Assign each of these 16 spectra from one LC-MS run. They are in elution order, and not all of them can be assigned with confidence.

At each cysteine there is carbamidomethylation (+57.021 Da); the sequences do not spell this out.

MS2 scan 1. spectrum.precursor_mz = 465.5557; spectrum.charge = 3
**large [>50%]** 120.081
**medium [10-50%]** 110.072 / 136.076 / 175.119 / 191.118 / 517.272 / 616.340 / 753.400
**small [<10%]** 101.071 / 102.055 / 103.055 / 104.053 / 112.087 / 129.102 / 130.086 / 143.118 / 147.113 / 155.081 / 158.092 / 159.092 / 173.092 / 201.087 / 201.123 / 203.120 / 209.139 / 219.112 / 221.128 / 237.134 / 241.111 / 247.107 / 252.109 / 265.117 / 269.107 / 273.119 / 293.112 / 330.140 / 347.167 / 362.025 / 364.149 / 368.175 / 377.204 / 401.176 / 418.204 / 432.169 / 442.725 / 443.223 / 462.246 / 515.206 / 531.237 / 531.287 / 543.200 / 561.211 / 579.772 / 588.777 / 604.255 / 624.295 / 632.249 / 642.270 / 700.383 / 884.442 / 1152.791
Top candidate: FAEYMHVVAGDR
Estimated probability: 99%
Interpreted peaks: 102.055 -> imm(E), 104.053 -> imm(M), 110.072 -> imm(H), 112.087 -> imm(R-NH3), 120.081 -> imm(F), 136.076 -> imm(Y), 158.092 -> y1-NH3, 173.092 -> internal-AE-CO, 175.119 -> y1, 191.118 -> a2, 201.087 -> internal-AE, 209.139 -> internal-HV-CO, 219.112 -> b2, 237.134 -> internal-HV, 241.111 -> internal-MH-CO, 265.117 -> internal-EY-CO, 269.107 -> internal-MH, 273.119 -> y2-NH3, 293.112 -> internal-EY, 347.167 -> y3, 364.149 -> internal-AEY, 368.175 -> internal-MHV, 377.204 -> y7(2+), 401.176 -> y4-NH3, 418.204 -> y4, 432.169 -> internal-YMH, 442.725 -> y8(2+), 443.223 -> y8(2+) isotope, 517.272 -> y5, 531.237 -> internal-YMHV, 561.211 -> internal-EYMH, 579.772 -> y10-H2O(2+), 588.777 -> y10(2+), 616.340 -> y6, 624.295 -> y11(2+), 753.400 -> y7, 884.442 -> y8

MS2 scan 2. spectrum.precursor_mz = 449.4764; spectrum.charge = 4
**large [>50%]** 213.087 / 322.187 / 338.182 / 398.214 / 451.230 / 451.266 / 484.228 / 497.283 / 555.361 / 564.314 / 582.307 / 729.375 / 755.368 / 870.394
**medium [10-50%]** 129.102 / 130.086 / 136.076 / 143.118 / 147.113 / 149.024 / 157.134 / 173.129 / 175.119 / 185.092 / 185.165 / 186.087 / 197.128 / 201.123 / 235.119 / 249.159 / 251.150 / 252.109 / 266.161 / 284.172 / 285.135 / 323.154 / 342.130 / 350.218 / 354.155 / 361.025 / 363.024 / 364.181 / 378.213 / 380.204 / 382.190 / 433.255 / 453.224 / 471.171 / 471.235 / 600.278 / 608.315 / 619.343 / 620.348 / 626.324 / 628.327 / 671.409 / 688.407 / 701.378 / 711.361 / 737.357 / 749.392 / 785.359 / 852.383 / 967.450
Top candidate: TVHLMFVPDEEVGGHK
Estimated probability: 99%
Interpreted peaks: 129.102 -> y1-H2O, 130.086 -> y1-NH3, 147.113 -> y1, 173.129 -> a2, 185.092 -> internal-PD-CO, 197.128 -> internal-VP, 201.123 -> b2, 213.087 -> internal-PD, 251.150 -> internal-HL, 252.109 -> internal-GGH, 266.161 -> y2-H2O, 284.172 -> y2, 323.154 -> y9(3+), 338.182 -> b3, 342.130 -> internal-PDE, 350.218 -> internal-VHL, 380.204 -> y4-H2O, 382.190 -> internal-HLM, 398.214 -> y4, 433.255 -> b4-H2O, 451.266 -> b4, 471.171 -> internal-PDEE, 484.228 -> y9(2+), 497.283 -> y5, 582.307 -> b5, 608.315 -> y6-H2O, 626.324 -> y6, 701.378 -> a6, 711.361 -> b6-H2O, 729.375 -> b6, 737.357 -> y7-H2O, 755.368 -> y7, 852.383 -> y8-H2O, 870.394 -> y8, 967.450 -> y9

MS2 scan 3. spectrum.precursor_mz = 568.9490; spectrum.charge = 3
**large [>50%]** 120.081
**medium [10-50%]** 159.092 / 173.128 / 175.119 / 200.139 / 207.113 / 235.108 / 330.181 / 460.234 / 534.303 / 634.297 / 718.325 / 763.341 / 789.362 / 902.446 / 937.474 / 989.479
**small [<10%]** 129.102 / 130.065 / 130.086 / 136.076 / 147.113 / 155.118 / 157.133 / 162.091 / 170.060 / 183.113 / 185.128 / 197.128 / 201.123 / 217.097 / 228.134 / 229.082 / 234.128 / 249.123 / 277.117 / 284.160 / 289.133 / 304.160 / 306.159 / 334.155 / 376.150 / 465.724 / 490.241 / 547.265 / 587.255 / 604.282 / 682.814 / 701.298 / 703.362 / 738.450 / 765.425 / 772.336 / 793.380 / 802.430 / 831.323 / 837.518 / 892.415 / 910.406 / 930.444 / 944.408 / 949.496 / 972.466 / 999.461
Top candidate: NLIAFTDHGSDPYVR
Estimated probability: 90%
Interpreted peaks: 120.081 -> imm(F), 136.076 -> imm(Y), 175.119 -> y1, 200.139 -> a2, 228.134 -> b2, 376.150 -> internal-DPY, 465.724 -> y8(2+), 534.303 -> y4, 682.814 -> y12(2+), 793.380 -> y7, 930.444 -> y8
Probably mixed in: FSLANNWER (2+, m/z 568.78): 235.108 -> b2, 304.160 -> y2, 490.241 -> y3, 604.282 -> y4, 718.325 -> y5, 789.362 -> y6, 902.446 -> y7, 989.479 -> y8

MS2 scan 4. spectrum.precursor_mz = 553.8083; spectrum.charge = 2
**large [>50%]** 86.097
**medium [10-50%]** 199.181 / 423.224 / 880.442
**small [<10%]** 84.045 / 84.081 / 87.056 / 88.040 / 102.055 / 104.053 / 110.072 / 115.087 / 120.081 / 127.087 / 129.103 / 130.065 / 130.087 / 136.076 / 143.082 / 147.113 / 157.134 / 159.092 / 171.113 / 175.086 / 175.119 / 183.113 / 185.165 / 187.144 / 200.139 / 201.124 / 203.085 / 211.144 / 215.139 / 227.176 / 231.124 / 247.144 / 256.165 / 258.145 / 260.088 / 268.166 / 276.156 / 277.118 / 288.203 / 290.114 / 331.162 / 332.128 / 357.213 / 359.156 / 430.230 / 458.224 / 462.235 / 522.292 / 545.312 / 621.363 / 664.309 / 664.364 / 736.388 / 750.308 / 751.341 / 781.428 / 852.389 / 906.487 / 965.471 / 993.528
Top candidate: LLGSDVVFEK
Estimated probability: 99%
Interpreted peaks: 84.045 -> imm(E-H2O), 84.081 -> imm(K-NH3), 86.097 -> imm(L/I), 88.040 -> imm(D), 102.055 -> imm(E), 120.081 -> imm(F), 129.103 -> y1-H2O, 130.087 -> y1-NH3, 147.113 -> y1, 171.113 -> internal-LG, 199.181 -> a2, 227.176 -> b2, 247.144 -> internal-VF, 258.145 -> y2-H2O, 260.088 -> internal-GSD, 276.156 -> y2, 277.118 -> internal-FE, 359.156 -> internal-GSDV, 423.224 -> y3, 522.292 -> y4, 621.363 -> y5, 736.388 -> y6, 880.442 -> y8, 993.528 -> y9

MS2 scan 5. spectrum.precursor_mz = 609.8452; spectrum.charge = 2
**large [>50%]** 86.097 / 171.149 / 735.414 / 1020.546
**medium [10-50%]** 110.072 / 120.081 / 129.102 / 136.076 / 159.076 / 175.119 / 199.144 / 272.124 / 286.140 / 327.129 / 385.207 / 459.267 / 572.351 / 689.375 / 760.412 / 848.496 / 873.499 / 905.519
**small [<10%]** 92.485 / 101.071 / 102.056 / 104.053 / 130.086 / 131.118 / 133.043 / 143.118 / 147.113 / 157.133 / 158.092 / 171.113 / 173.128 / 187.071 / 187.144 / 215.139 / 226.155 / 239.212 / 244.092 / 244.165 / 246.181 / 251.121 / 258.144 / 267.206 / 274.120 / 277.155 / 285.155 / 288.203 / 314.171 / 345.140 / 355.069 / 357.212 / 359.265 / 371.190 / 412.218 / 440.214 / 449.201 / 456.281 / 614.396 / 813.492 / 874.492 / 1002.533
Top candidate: VVDGLYLGNIR
Estimated probability: 99%
Interpreted peaks: 86.097 -> imm(L/I), 136.076 -> imm(Y), 143.118 -> internal-GL-CO, 158.092 -> y1-NH3, 171.113 -> internal-GL, 171.149 -> a2, 175.119 -> y1, 199.144 -> b2, 272.124 -> internal-VDG, 277.155 -> internal-LY, 285.155 -> internal-LGN, 286.140 -> internal-DGL, 288.203 -> y2, 314.171 -> b3, 371.190 -> b4, 385.207 -> internal-VDGL, 449.201 -> internal-DGLY, 459.267 -> y4, 572.351 -> y5, 735.414 -> y6, 848.496 -> y7, 905.519 -> y8, 1002.533 -> y9-H2O, 1020.546 -> y9

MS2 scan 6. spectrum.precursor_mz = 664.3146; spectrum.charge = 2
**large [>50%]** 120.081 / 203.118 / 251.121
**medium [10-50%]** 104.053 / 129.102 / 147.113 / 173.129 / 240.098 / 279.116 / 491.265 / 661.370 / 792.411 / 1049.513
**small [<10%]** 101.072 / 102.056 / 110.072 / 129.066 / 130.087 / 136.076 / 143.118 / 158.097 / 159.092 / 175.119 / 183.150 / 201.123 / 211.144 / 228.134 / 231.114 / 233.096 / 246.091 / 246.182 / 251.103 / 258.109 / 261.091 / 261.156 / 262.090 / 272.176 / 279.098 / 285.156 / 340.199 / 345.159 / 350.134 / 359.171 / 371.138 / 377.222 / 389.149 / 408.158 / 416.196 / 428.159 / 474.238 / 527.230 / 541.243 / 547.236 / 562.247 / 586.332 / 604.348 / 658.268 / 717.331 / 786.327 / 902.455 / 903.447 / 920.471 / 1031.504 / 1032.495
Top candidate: FMEQMGINMVK
Estimated probability: 99%
Interpreted peaks: 101.072 -> imm(Q), 102.056 -> imm(E), 104.053 -> imm(M), 120.081 -> imm(F), 129.102 -> y1-H2O, 130.087 -> y1-NH3, 147.113 -> y1, 228.134 -> internal-IN, 233.096 -> internal-ME-CO, 240.098 -> internal-EQ-H2O, 246.091 -> internal-NM, 246.182 -> y2, 251.121 -> a2, 258.109 -> internal-EQ, 261.091 -> internal-ME, 279.116 -> b2, 285.156 -> internal-GIN, 345.159 -> internal-NMV, 371.138 -> internal-MEQ-H2O, 377.222 -> y3, 389.149 -> internal-MEQ, 408.158 -> b3, 416.196 -> internal-MGIN, 474.238 -> y4-NH3, 491.265 -> y4, 604.348 -> y5, 661.370 -> y6, 792.411 -> y7, 903.447 -> y8-NH3, 920.471 -> y8, 1031.504 -> y9-H2O, 1032.495 -> y9-NH3, 1049.513 -> y9

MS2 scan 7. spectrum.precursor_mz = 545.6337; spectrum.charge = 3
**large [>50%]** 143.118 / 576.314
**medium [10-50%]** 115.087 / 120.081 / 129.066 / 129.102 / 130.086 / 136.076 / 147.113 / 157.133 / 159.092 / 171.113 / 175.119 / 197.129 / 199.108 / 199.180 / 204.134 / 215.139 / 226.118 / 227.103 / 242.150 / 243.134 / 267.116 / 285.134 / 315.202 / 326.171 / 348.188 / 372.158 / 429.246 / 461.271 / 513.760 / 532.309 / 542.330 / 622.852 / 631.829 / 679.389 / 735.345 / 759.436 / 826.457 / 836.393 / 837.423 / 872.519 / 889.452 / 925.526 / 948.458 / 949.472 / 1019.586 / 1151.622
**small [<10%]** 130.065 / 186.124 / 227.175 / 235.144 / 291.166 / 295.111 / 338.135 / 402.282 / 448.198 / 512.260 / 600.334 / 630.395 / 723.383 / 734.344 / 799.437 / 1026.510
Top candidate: AGILEPEVFHLNPAK
Estimated probability: 99%
Interpreted peaks: 120.081 -> imm(F), 129.066 -> b2, 129.102 -> y1-H2O, 130.086 -> y1-NH3, 147.113 -> y1, 242.150 -> b3, 315.202 -> y3, 326.171 -> internal-PEV, 429.246 -> y4, 512.260 -> internal-FHLN, 542.330 -> y5, 576.314 -> y10(2+), 631.829 -> y11-H2O(2+), 679.389 -> y6, 723.383 -> internal-PEVFHL, 826.457 -> y7, 925.526 -> y8, 1151.622 -> y10

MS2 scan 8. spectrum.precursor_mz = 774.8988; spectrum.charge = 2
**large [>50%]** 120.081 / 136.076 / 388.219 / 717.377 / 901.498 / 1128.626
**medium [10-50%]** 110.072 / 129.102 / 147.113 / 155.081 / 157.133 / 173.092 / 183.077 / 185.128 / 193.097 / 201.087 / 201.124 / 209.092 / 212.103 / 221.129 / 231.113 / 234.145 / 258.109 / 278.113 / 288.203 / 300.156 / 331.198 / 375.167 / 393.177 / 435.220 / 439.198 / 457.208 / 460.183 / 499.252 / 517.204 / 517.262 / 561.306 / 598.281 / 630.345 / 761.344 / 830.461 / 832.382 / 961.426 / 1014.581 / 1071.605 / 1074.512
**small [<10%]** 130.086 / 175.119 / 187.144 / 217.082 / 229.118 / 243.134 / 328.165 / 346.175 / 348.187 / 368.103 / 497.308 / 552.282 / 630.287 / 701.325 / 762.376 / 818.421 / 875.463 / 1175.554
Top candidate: EAGYGGLALSIEGPSK
Estimated probability: 99%
Interpreted peaks: 129.102 -> y1-H2O, 130.086 -> y1-NH3, 136.076 -> imm(Y), 147.113 -> y1, 155.081 -> internal-GP, 157.133 -> internal-LA-CO, 173.092 -> a2, 183.077 -> b2-H2O, 185.128 -> internal-LA, 201.087 -> b2, 201.124 -> internal-LS, 234.145 -> y2, 243.134 -> internal-IE, 258.109 -> b3, 278.113 -> internal-GYG, 300.156 -> internal-IEG, 331.198 -> y3, 388.219 -> y4, 460.183 -> b5-H2O, 499.252 -> y5-H2O, 517.204 -> b6-H2O, 517.262 -> y5, 630.287 -> b7-H2O, 630.345 -> y6, 701.325 -> b8-H2O, 717.377 -> y7, 830.461 -> y8, 901.498 -> y9, 1014.581 -> y10, 1071.605 -> y11, 1128.626 -> y12

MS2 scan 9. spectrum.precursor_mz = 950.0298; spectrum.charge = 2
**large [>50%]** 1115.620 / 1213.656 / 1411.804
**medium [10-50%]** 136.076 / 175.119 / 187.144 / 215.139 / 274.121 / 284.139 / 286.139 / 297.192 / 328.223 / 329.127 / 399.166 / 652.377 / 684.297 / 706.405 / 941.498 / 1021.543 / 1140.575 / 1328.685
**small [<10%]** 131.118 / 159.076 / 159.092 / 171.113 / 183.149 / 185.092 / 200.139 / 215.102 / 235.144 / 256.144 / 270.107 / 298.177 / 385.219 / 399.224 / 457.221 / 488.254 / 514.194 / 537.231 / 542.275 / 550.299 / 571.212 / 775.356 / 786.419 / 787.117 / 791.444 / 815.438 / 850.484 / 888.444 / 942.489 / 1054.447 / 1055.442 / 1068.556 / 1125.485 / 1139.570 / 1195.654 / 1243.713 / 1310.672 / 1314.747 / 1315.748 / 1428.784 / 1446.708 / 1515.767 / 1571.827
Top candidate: TLLCPAKPINLQFLDR
Estimated probability: 99%
Interpreted peaks: 175.119 -> y1, 187.144 -> a2, 200.139 -> internal-AK, 215.139 -> b2, 274.121 -> internal-LC, 297.192 -> internal-PAK, 328.223 -> b3, 329.127 -> internal-CPA, 385.219 -> y3-H2O, 457.221 -> internal-CPAK, 488.254 -> b4, 550.299 -> y4, 706.405 -> y12(2+), 786.419 -> y13(2+), 791.444 -> y6, 1115.620 -> y9, 1243.713 -> y10, 1314.747 -> y11, 1315.748 -> y11 isotope, 1411.804 -> y12, 1571.827 -> y13

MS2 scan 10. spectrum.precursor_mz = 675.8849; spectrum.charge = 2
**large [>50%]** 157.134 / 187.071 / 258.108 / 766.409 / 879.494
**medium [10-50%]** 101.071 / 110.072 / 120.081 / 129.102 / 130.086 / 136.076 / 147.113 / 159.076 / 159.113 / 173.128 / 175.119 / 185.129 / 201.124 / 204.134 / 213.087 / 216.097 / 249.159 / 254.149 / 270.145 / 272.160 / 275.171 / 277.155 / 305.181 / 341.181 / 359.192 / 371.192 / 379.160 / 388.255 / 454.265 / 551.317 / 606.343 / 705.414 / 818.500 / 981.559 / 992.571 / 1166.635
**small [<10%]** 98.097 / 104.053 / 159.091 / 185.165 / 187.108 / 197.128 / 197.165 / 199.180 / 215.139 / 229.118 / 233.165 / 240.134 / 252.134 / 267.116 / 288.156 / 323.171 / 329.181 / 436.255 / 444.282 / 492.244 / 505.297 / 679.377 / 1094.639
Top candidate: ALSSLLSQYLAGK
Estimated probability: 99%
Interpreted peaks: 101.071 -> imm(Q), 129.102 -> y1-H2O, 130.086 -> y1-NH3, 136.076 -> imm(Y), 147.113 -> y1, 157.134 -> a2, 173.128 -> internal-LS-CO, 185.129 -> b2, 187.108 -> y2-NH3, 201.124 -> internal-LS, 204.134 -> y2, 216.097 -> internal-SQ, 249.159 -> internal-YL-CO, 254.149 -> b3-H2O, 270.145 -> internal-LSS-H2O, 272.160 -> b3, 275.171 -> y3, 277.155 -> internal-YL, 288.156 -> internal-LSS, 329.181 -> internal-LSQ, 341.181 -> b4-H2O, 359.192 -> b4, 379.160 -> internal-SQY, 388.255 -> y4, 454.265 -> b5-H2O, 492.244 -> internal-LSQY, 551.317 -> y5, 679.377 -> y6, 766.409 -> y7, 879.494 -> y8, 992.571 -> y9, 1166.635 -> y11

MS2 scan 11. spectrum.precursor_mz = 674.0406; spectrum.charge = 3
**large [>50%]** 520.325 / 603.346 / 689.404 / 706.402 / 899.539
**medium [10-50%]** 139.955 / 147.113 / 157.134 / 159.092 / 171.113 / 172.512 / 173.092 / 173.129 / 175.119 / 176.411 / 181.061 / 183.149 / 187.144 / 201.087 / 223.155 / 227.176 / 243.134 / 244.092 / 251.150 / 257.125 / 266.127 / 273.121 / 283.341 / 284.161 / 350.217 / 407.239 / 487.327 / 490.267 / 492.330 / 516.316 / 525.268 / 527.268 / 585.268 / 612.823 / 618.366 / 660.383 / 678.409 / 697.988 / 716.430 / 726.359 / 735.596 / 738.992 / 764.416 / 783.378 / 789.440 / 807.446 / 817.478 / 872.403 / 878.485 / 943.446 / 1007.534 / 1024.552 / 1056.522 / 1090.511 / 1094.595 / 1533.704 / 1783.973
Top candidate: HLVGLWTAENPIAMNLLK
Estimated probability: 99%
Interpreted peaks: 147.113 -> y1, 159.092 -> imm(W), 171.113 -> internal-GL, 173.092 -> internal-TA, 187.144 -> y3(2+), 201.087 -> internal-AE, 223.155 -> a2, 227.176 -> internal-LL, 244.092 -> internal-EN, 251.150 -> b2, 350.217 -> b3, 407.239 -> b4, 487.327 -> y4, 492.330 -> a5, 520.325 -> b5, 527.268 -> internal-PIAMN, 618.366 -> y5, 678.409 -> a6, 689.404 -> y6, 706.402 -> b6, 789.440 -> b7-H2O, 807.446 -> b7, 878.485 -> b8, 899.539 -> y8, 1007.534 -> b9

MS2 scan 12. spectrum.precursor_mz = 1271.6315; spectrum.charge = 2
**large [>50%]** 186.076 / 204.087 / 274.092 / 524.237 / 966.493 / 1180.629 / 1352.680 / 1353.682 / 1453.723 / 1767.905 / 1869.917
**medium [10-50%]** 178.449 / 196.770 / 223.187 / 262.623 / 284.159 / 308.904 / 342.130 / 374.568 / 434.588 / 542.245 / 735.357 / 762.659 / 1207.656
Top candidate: EETLSLSESLTGDTISQYTQLAR
Estimated probability: 60%
Lower-ranked matches: none of these (40%)
Interpreted peaks: 342.130 -> b3-H2O, 542.245 -> b5-H2O, 966.493 -> y8, 1180.629 -> y10, 1352.680 -> y12, 1353.682 -> y12 isotope, 1453.723 -> y13, 1869.917 -> y17

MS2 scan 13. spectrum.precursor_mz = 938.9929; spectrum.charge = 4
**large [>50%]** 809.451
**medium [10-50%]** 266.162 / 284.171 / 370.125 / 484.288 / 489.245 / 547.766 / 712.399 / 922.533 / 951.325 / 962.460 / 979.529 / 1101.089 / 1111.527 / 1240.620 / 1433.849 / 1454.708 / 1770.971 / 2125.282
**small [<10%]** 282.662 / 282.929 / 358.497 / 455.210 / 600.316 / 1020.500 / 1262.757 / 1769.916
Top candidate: TATEEEILHSITEVNENSSVHGLIVQLPLDSIHK
Estimated probability: 60%
Lower-ranked matches: none of these (40%)
Interpreted peaks: 266.162 -> y2-H2O, 284.171 -> y2, 484.288 -> y4, 712.399 -> y6, 809.451 -> y7, 922.533 -> y8, 1111.527 -> b10, 1262.757 -> y11, 1454.708 -> b13

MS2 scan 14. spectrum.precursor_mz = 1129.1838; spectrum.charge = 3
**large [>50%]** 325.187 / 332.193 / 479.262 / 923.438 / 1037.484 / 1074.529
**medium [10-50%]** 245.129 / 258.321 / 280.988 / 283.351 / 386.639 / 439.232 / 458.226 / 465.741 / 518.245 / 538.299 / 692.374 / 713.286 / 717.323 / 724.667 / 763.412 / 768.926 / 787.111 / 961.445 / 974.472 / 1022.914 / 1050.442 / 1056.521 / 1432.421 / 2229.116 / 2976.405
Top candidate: TGALDVCPFIPVQNVSM(+15.99)DDCINCANVFGQK
Estimated probability: 90%
Interpreted peaks: 245.129 -> internal-PF, 325.187 -> b4-H2O, 332.193 -> y3, 439.232 -> internal-PVQN, 458.226 -> b5, 479.262 -> y4, 518.245 -> internal-CPFI, 538.299 -> internal-PVQNV, 692.374 -> y6, 717.323 -> b7, 763.412 -> y7, 923.438 -> y8, 961.445 -> b9, 1037.484 -> y9, 1056.521 -> b10-H2O, 1074.529 -> b10

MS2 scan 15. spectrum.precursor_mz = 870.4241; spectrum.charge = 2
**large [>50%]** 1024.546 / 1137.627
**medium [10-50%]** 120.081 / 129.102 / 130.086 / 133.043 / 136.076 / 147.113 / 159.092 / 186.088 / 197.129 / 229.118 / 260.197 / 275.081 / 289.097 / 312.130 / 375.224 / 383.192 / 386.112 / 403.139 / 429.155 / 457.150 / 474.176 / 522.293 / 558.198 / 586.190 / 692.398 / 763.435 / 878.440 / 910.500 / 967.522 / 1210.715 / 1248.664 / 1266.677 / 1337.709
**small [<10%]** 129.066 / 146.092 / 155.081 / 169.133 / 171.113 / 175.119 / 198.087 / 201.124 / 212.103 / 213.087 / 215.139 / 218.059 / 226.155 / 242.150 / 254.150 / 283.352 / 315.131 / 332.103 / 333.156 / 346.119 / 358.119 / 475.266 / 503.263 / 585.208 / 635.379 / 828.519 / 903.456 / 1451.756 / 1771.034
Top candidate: AGCNAELGGFAGLFDLK
Estimated probability: 99%
Interpreted peaks: 120.081 -> imm(F), 129.066 -> b2, 129.102 -> y1-H2O, 130.086 -> y1-NH3, 133.043 -> imm(C(cam)), 147.113 -> y1, 171.113 -> internal-LG, 186.088 -> internal-NA, 201.124 -> internal-DL-CO, 218.059 -> internal-GC, 229.118 -> internal-DL, 242.150 -> internal-AGL, 260.197 -> y2, 275.081 -> internal-CN, 289.097 -> b3, 315.131 -> internal-NAE, 332.103 -> internal-GCN, 333.156 -> internal-GGFA, 346.119 -> internal-CNA, 375.224 -> y3, 386.112 -> b4-NH3, 403.139 -> b4, 457.150 -> b5-NH3, 474.176 -> b5, 522.293 -> y4, 585.208 -> b6-H2O, 586.190 -> b6-NH3, 635.379 -> y5, 692.398 -> y6, 763.435 -> y7, 910.500 -> y8, 967.522 -> y9, 1024.546 -> y10, 1137.627 -> y11, 1248.664 -> y12-H2O, 1266.677 -> y12, 1337.709 -> y13, 1451.756 -> y14

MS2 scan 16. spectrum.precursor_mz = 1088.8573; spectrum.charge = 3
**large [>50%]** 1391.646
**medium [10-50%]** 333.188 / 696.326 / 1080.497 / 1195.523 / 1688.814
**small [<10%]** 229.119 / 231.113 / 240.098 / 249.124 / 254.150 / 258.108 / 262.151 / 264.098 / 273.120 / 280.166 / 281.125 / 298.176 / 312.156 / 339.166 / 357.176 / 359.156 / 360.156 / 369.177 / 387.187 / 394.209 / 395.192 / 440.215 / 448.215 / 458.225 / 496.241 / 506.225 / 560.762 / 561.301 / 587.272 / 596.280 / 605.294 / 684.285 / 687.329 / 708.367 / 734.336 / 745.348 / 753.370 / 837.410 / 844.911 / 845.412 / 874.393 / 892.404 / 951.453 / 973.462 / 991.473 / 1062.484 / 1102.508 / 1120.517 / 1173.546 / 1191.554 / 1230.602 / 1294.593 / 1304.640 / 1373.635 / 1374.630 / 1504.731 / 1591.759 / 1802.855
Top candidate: FTEQVESAVEALSANPSLPVDENEFIDASR
Estimated probability: 99%
Interpreted peaks: 229.119 -> internal-VE, 231.113 -> b2-H2O, 240.098 -> internal-EQ-H2O, 249.124 -> b2, 258.108 -> internal-EQ, 262.151 -> y2, 273.120 -> internal-SAN, 280.166 -> internal-PSL-H2O, 298.176 -> internal-PSL, 312.156 -> internal-PVD, 333.188 -> y3, 339.166 -> internal-EQV-H2O, 357.176 -> internal-EQV, 359.156 -> internal-TEQ, 360.156 -> b3-H2O, 387.187 -> internal-VESA, 448.215 -> y4, 458.225 -> internal-TEQV, 506.225 -> b4, 561.301 -> y5, 605.294 -> b5, 684.285 -> internal-PVDENE, 696.326 -> y12(2+), 708.367 -> y6, 734.336 -> b6, 837.410 -> y7, 844.911 -> y15(2+), 845.412 -> y15(2+) isotope, 874.393 -> b8-H2O, 892.404 -> b8, 951.453 -> y8, 973.462 -> b9-H2O, 991.473 -> b9, 1062.484 -> y9-H2O, 1080.497 -> y9, 1102.508 -> b10-H2O, 1120.517 -> b10, 1173.546 -> b11-H2O, 1191.554 -> b11, 1195.523 -> y10, 1294.593 -> y11, 1304.640 -> b12, 1504.731 -> y13, 1591.759 -> y14, 1688.814 -> y15, 1802.855 -> y16

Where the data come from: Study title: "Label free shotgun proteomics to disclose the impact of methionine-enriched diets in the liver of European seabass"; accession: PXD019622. Sampled organism(s): Dicentrarchus labrax. The sample: material: liver; time: 85 days of feeding. Peptides were produced with trypsin as the protease. What were the spectra measured on? Q Exactive.